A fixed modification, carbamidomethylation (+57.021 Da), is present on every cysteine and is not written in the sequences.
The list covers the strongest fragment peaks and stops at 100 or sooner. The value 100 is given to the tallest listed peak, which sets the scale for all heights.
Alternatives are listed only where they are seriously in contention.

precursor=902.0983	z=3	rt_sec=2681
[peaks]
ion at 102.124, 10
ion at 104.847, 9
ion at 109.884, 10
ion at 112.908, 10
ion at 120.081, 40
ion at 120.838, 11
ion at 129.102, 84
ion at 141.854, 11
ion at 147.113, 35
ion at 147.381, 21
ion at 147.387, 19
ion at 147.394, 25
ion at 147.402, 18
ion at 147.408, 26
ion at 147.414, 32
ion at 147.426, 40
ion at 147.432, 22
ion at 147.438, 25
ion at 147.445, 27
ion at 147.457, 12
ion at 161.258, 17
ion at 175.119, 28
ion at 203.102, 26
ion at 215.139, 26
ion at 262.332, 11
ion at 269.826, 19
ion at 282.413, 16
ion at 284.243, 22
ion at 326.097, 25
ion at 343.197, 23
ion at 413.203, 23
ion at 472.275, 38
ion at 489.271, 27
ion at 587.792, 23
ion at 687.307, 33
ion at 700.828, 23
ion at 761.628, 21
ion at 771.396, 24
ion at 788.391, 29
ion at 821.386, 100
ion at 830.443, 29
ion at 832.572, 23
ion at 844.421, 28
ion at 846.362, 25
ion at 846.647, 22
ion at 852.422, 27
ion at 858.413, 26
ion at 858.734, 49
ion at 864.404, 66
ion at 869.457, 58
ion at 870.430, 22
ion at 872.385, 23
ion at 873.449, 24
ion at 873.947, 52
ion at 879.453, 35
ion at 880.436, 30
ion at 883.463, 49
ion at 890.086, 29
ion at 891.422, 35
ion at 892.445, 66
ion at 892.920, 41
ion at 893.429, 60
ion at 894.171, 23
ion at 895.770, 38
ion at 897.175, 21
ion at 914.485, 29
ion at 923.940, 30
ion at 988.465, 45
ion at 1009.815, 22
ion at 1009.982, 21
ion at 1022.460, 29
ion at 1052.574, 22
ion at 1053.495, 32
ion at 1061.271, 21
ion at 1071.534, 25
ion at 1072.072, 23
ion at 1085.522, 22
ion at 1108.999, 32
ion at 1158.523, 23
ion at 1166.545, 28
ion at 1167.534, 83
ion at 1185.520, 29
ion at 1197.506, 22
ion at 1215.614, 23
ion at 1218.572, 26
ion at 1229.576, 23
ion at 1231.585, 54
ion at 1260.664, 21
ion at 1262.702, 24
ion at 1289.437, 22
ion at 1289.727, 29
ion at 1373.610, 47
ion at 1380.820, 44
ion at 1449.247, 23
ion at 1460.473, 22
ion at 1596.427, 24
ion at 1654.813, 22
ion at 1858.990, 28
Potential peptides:
1. IEKTQEEVNFLSTYMDHEYSIK - almost certain, 99%
Modifications: none; Bond coverage: 12 of 21
Peak annotations: 147.113: y1 | 891.422: y7 | 1022.460: y8 | 1185.520: y9 | 1373.610: y11 | 687.307: y11²⁺ | 923.940: y15²⁺ | 988.465: y16²⁺ | 1167.534: y19²⁺ | 1231.585: y20²⁺ | 821.386: y20³⁺ | 864.404: y21³⁺ | 472.275: b4 | 858.413: b7 | 1071.534: b9 | 129.102: y1-H2O | 1158.523: y19-H2O²⁺ | 215.139: a2 | 120.081: imm(F)

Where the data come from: Sample details: run type: standard. Fragmentation was done with HCD. No biological sample was used; the peptides were synthesised.